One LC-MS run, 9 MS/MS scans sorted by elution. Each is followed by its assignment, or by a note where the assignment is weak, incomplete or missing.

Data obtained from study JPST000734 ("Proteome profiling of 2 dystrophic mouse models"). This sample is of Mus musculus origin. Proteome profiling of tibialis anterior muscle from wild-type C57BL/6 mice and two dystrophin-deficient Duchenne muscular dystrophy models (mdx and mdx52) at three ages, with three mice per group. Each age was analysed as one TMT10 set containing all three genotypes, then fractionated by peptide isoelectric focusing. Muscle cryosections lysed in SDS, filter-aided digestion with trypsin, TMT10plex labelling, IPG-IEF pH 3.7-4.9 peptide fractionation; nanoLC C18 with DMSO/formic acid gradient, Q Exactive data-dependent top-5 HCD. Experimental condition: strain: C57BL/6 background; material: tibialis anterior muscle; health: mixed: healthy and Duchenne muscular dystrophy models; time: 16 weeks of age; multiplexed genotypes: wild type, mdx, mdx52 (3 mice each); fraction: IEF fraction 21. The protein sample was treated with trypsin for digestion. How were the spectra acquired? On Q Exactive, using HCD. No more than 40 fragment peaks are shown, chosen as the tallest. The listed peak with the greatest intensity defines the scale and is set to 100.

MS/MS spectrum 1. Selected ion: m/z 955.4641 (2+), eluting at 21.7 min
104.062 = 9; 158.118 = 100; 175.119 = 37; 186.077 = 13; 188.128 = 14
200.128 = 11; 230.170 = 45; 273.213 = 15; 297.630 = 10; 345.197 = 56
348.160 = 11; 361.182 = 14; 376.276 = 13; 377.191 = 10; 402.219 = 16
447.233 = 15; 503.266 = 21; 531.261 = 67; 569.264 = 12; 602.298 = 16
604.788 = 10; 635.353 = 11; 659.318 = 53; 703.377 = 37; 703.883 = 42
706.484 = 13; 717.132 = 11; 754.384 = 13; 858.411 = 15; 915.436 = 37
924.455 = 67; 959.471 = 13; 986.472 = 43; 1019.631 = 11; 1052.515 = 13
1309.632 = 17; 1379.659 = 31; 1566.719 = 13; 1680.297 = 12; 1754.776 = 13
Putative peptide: (+229.16)-DGEAGAQGAP(+15.99)GPAGPAGER (prob. 0.75)
Assignments: 175.119 y1, 361.182 y3, 754.384 y8, 924.455 y10, 1052.515 y12, 1379.659 y16, 345.197 b1, 402.219 b2, 531.261 b3, 602.298 b4, 659.318 b5, 858.411 b7, 915.436 b8, 986.472 b9, 569.264 y6-NH3, 503.266 a3, 230.170 intact tag

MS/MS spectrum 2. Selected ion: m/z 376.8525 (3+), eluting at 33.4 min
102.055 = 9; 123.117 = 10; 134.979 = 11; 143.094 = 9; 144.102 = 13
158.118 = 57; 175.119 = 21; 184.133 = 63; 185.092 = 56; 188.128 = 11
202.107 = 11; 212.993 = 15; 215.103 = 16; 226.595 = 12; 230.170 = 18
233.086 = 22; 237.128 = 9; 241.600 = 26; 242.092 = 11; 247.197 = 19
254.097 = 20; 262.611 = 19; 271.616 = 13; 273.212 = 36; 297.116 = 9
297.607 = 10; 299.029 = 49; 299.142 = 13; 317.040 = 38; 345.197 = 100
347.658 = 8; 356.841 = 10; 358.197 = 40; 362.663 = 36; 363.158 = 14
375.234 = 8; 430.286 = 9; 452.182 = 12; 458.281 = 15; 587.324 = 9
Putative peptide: (+229.16)-DLEESIR with a calcium ion in place of two protons (+37.947 Da); the site is not settled (prob. 0.90)
Assignments: 175.119 y1, 375.234 y3, 271.616 y4++, 345.197 b1, 458.281 b2, 587.324 b3, 262.611 y4-H2O++, 430.286 a2, 102.055 imm. E, 230.170 intact tag

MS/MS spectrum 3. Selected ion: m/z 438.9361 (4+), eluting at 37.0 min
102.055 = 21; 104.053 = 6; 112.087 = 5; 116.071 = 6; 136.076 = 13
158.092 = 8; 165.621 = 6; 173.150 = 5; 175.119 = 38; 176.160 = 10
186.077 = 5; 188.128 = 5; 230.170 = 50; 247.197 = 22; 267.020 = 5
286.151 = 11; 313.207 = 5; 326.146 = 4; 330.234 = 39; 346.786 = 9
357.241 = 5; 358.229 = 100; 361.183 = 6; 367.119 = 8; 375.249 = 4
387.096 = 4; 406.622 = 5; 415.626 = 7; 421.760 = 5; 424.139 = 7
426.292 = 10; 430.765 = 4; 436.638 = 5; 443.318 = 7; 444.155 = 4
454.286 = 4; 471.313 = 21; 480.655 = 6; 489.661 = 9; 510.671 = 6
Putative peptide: none found

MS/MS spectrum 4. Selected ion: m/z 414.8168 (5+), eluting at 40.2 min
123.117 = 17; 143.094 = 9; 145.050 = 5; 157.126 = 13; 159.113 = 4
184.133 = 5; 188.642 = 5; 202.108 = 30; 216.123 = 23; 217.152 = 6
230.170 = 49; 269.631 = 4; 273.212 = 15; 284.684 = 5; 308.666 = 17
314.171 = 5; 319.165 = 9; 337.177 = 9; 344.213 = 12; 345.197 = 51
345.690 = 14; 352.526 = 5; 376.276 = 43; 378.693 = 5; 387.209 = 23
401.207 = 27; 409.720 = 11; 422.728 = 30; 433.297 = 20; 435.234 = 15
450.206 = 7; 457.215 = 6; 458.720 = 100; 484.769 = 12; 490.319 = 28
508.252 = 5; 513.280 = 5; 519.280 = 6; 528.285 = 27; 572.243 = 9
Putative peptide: (+229.16)-DDRGQDVSVLEVGGK(+229.16) and a calcium ion in place of two protons (+37.947 Da), position not fixed by the fragments (prob. 0.90)
Assignments: 376.276 y1, 188.642 y1++, 433.297 y2, 217.152 y2++, 490.319 y3, 378.693 y5++, 435.234 y6++, 484.769 y7++, 528.285 y8++, 345.197 b1, 308.666 b3++, 337.177 b4++, 401.207 b5++, 458.720 b6++, 508.252 b7++, 519.280 y8-H2O++, 450.206 b6-NH3++, 457.215 int(DRGQ), 230.170 intact tag

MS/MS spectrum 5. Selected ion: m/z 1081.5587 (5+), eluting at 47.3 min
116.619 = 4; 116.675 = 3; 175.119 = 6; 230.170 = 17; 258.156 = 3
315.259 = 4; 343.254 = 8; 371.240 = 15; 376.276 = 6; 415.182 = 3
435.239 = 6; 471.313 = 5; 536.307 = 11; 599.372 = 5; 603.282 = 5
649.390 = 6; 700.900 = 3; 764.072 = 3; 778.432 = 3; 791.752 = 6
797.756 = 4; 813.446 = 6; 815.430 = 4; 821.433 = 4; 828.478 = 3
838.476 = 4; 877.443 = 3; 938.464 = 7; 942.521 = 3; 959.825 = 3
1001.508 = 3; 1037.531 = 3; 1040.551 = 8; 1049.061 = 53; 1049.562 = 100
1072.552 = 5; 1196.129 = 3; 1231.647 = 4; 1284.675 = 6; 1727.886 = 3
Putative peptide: (+229.16)-EEN(+0.98)K(+229.16)TQEK(+229.16)PEGTETTAPTTNGSLGDPSK(+229.16)EVEYVC(+57.02)ELC(+57.02)K(+229.16) isolated at M+1 (prob. 0.90)
Assignments: 376.276 y1, 536.307 y2, 649.390 y3, 778.432 y4, 938.464 y5, 1037.531 y6, 603.282 b3, 838.476 b8++, 764.072 b14+++, 1196.129 b15++, 797.756 b15+++, 1231.647 b16++, 821.433 b16+++, 942.521 b4-H2O, 230.170 intact tag

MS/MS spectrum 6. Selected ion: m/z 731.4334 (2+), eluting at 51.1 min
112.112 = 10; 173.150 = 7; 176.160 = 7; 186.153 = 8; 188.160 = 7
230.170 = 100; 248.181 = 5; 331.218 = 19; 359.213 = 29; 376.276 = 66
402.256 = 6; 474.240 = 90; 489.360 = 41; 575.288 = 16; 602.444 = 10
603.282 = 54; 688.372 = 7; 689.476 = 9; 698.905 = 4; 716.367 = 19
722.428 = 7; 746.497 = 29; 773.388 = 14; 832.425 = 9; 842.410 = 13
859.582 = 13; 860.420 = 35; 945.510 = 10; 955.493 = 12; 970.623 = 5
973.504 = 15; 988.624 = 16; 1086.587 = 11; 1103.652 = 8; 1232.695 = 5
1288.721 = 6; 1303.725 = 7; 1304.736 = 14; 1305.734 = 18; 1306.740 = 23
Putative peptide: (+229.16)-EDELGSILK(+229.16) (prob. 0.99)
Assignments: 376.276 y1, 489.360 y2, 602.444 y3, 689.476 y4, 746.497 y5, 859.582 y6, 988.624 y7, 1103.652 y8, 359.213 b1, 474.240 b2, 603.282 b3, 716.367 b4, 773.388 b5, 860.420 b6, 973.504 b7, 1086.587 b8, 842.410 b6-H2O, 955.493 b7-H2O, 331.218 a1, 575.288 a3, 688.372 a4, 832.425 a6, 945.510 a7, 722.428 p-H2O++, 230.170 intact tag

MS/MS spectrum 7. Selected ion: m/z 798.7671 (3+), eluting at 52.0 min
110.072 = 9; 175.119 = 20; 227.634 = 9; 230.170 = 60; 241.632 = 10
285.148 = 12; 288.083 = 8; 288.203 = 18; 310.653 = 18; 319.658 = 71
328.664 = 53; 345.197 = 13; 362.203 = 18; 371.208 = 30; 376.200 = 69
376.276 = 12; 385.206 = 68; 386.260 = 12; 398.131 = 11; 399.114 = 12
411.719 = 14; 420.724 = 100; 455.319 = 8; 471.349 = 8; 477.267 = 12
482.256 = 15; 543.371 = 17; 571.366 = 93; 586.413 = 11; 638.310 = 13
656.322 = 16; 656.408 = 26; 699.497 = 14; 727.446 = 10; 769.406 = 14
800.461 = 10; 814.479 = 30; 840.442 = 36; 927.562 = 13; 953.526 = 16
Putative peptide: (+229.16)-DHSSLALVQN(+0.98)GDISAPSAILR (prob. 0.80); (+229.16)-DHSSLALVQ(+0.98)NGDISAPSAILR (prob. 0.05)
Assignments, taking the likeliest candidate: 175.119 y1, 288.203 y2, 656.408 y6, 727.446 y7, 814.479 y8, 927.562 y9, 345.197 b1, 482.256 b2, 241.632 b2++, 285.148 b3++, 656.322 b4, 328.664 b4++, 769.406 b5, 385.206 b5++, 840.442 b6, 420.724 b6++, 953.526 b7, 477.267 b7++, 638.310 b4-H2O, 319.658 b4-H2O++, 376.200 b5-H2O++, 411.719 b6-H2O++, 288.083 int(N(+0.98)GD), 110.072 imm. H, 230.170 intact tag

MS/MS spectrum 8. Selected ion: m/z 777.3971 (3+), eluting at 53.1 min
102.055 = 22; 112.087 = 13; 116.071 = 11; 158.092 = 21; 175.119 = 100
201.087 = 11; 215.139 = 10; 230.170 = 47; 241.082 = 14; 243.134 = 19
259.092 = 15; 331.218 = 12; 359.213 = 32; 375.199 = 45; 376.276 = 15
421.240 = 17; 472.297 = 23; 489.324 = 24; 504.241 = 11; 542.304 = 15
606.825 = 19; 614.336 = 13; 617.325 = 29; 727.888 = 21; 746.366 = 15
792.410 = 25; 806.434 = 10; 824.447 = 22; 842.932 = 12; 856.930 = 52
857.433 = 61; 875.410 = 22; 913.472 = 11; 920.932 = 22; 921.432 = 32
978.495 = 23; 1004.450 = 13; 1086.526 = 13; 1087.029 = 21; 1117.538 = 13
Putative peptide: (+229.16)-ENQARIE(+14.02)ELEEELEAER (prob. 0.35); (+229.16)-ENQARIEE(+14.02)LEEELEAER (prob. 0.35); (+229.16)-ENQAR(+14.02)IEELEEELEAER (prob. 0.15)
The fragments leave the site open.
Assignments, taking the likeliest candidate: 175.119 y1, 375.199 y3, 504.241 y4, 617.325 y5, 746.366 y6, 875.410 y7, 1004.450 y8, 1117.538 y9, 359.213 b1, 857.433 b12++, 978.495 b14++, 158.092 y1-NH3, 331.218 a1, 201.087 int(EA), 215.139 int(EL-CO), 241.082 int(EE-H2O), 243.134 int(EL), 259.092 int(EE), 102.055 imm. E, 112.087 imm. R-NH3, 230.170 intact tag

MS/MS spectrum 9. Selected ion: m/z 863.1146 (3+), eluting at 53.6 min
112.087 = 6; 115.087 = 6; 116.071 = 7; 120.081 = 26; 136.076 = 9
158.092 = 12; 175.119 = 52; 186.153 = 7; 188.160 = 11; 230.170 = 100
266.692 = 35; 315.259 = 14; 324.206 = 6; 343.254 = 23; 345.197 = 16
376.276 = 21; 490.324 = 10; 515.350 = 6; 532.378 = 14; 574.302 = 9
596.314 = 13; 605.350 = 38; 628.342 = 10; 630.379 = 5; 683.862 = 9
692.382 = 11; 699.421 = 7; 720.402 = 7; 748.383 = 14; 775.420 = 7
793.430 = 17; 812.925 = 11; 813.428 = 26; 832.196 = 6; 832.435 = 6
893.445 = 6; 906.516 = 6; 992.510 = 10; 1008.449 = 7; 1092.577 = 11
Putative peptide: (+229.16)-LFDSTIADEGTW(+31.99)TLEDRK(+229.16) (prob. 0.80)
Assignments: 376.276 y1, 532.378 y2, 266.692 y2++, 324.206 y3++, 683.862 y9++, 748.383 y10++, 343.254 b1, 490.324 b2, 605.350 b3, 692.382 b4, 793.430 b5, 906.516 b6, 1092.577 b8, 515.350 y2-NH3, 630.379 y3-NH3, 596.314 y7-NH3++, 775.420 b5-H2O, 315.259 a1, 112.087 imm. R-NH3, 120.081 imm. F, 230.170 intact tag